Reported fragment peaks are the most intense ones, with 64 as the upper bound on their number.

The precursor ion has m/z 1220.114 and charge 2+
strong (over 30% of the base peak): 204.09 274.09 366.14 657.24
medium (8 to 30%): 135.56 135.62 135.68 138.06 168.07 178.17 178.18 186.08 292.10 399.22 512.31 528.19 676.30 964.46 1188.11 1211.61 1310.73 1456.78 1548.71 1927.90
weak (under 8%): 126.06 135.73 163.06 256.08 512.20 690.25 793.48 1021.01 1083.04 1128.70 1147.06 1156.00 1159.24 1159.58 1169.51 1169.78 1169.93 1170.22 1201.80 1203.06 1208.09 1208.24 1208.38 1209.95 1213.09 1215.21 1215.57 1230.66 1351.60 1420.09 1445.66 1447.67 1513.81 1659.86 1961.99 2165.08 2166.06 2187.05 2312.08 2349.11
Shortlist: {"DIGLIPAINSPGHM[Oxidation]DAMLVAMEK": "tentative, 45%", "DIGLIPAINSPGHMDAM[Oxidation]LVAMEK": "speculative, 35%", "DIGLIPAINSPGHMDAMLVAM[Oxidation]EK": "speculative, 5%"}
Same sequence; the site is what is uncertain.
Marked peaks, assuming the first:
y18++	964.46
prec-CH4SO++	1188.11
b4+	399.22
b5+	512.31
y18+	1927.90
y19++	1021.01
y13+	1445.66
b19+	1961.99
b8+	793.48
b22++	1147.06

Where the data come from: Enzyme used for proteolysis: trypsin. The instrument was Orbitrap Fusion Lumos, and the fragmentation method was HCD.